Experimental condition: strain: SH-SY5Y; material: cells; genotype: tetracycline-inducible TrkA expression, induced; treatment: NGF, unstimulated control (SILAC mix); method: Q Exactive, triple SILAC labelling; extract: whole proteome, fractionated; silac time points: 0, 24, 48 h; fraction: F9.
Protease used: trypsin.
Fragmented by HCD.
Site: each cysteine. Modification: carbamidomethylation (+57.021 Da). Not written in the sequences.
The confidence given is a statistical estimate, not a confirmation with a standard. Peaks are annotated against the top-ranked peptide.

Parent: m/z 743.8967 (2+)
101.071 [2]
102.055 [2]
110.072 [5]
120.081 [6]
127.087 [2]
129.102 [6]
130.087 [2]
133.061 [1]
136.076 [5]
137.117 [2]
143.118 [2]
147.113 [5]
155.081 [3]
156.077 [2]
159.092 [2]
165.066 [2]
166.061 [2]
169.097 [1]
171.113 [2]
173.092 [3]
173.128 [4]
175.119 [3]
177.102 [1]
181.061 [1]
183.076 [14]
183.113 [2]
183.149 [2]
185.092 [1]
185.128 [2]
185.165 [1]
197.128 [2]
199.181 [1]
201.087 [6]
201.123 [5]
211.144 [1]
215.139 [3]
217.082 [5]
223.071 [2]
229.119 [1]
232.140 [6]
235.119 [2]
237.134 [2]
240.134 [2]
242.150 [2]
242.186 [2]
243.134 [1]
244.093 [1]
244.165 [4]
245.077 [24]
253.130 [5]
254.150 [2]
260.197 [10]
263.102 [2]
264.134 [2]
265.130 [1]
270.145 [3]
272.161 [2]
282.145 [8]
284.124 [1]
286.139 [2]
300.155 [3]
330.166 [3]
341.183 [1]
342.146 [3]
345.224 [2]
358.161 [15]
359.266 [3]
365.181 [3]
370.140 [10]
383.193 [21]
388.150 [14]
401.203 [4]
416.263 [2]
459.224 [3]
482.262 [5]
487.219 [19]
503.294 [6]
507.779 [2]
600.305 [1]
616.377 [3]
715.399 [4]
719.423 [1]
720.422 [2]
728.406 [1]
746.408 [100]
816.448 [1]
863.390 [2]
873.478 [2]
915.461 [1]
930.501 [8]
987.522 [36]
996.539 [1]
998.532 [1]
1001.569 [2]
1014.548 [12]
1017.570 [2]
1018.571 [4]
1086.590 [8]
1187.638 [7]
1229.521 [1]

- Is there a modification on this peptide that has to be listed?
  Yes. What should be reported: acetylation on the N-terminus.

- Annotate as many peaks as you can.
  175.119 -> y1, 232.140 -> y2, 345.224 -> y3, 416.263 -> y4, 503.294 -> y5, 616.377 -> y6, 873.478 -> y8, 930.501 -> y9, 987.522 -> y10, 1086.590 -> y11, 1187.638 -> y12, 201.087 -> b2, 300.155 -> b3, 401.203 -> b4, 183.076 -> b2-H2O, 282.145 -> b3-H2O, 383.193 -> b4-H2O, 482.262 -> b5-H2O, 173.092 -> a2, 272.161 -> a3, 242.150 -> internal AIG, 244.093 -> internal GGE, 101.071 -> Imm-Q, 102.055 -> Imm-E

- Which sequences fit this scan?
  [+42.0106]-ASVTVGGEQISAIGR
ID confidence: 0.99

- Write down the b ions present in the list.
  b2, b3 and b4.

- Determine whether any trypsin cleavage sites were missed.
  Zero.

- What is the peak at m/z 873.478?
  The identity of the m/z 873.478 peak is y8: the last 8 residues (EQISAIGR), charge 1+.

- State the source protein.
  D-aminoacyl-tRNA deacylase 1 (DTD1, Q8TEA8), residues 11 to 25.